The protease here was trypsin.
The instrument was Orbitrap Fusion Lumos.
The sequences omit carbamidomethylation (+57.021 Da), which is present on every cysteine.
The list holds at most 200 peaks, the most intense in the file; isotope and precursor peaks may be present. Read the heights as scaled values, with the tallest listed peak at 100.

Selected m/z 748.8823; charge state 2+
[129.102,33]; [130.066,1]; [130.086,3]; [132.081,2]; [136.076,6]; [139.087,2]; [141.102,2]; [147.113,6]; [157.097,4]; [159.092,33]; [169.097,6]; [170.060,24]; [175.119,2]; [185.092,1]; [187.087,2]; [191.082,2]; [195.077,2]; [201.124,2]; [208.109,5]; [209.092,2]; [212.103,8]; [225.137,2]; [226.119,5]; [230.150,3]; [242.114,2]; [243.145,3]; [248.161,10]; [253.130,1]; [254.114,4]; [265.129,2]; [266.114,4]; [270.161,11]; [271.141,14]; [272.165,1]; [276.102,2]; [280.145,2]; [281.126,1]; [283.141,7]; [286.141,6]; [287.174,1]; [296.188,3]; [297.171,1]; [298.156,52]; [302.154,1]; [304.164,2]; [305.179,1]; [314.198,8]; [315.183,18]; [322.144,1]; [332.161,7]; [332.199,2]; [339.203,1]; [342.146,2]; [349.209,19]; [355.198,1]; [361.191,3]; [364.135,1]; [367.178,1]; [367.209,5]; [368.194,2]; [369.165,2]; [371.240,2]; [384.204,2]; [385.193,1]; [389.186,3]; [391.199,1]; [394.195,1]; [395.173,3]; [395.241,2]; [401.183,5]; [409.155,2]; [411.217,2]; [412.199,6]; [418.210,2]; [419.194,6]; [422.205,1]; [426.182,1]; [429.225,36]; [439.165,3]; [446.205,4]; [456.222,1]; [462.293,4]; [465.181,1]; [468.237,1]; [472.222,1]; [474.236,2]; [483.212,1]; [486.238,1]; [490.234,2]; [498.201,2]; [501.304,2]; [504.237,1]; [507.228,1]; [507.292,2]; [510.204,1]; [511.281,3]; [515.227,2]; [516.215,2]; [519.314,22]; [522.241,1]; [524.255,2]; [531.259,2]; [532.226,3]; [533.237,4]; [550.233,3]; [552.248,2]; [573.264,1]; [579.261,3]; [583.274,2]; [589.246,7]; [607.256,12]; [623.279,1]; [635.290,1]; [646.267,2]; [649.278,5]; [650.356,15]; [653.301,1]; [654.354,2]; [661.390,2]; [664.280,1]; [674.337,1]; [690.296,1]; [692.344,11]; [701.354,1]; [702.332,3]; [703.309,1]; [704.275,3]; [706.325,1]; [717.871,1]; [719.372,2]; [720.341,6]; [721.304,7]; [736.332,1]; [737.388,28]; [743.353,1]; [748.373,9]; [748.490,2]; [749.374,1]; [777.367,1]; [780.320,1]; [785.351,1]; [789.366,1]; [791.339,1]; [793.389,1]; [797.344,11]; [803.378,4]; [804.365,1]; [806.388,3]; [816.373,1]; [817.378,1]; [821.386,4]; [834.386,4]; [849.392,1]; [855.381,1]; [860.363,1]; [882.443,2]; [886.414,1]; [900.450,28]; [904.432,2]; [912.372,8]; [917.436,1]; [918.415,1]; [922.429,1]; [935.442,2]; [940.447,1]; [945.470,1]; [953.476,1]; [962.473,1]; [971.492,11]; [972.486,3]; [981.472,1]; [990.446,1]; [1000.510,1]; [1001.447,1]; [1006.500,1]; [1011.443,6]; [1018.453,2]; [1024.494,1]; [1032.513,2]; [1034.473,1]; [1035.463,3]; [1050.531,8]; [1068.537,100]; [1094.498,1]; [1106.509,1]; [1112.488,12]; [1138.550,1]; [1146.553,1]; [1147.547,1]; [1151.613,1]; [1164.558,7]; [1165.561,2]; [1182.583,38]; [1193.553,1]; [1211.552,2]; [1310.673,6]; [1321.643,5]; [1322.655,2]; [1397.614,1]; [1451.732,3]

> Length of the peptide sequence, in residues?
13 amino acid residues.

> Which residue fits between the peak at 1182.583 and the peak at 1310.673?
Measured gap 128.090 versus residue mass 128.095: a match to lysine (K).

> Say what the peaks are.
129.102 y1-H2O, 130.086 y1-NH3, 136.076 Imm-Y, 141.102 internal PA-CO, 147.113 y1, 159.092 Imm-W, 169.097 internal PA, 212.103 internal NP, 230.150 y2-H2O, 243.145 internal KN, 248.161 y2, 276.102 internal SMG, 283.141 internal NPA, 297.171 b2-H2O, 298.156 b2-NH3, 302.154 internal MGI, 315.183 b2, 332.161 internal PAY, 349.209 y3, 389.186 internal SMGI, 411.217 b3-H2O, 412.199 b3-NH3, 419.194 internal PAYS, 429.225 b3, 439.165 internal YSMG, 446.205 internal NPAY, 462.293 y4, 501.304 y5-H2O, 519.314 y5, 550.233 internal PAYSM, 607.256 internal PAYSMG, 650.356 y6, 719.372 y7-H2O, 737.388 y7, 743.353 b6-NH3, 882.443 y8-H2O, 900.450 y8, 953.476 y9-H2O, 971.492 y9, 1018.453 b9-NH3, 1050.531 y10-H2O, 1068.537 y10, 1182.583 y11, 1310.673 y12

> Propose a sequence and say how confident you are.
1. WKNPAYSMGITTK (0.99)

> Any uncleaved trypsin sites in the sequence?
The chain stayed uncut after K2, which makes 1.

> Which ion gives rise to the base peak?
The identity of the m/z 1068.537 peak is y10: the last 10 residues (PAYSMGITTK), charge 1+.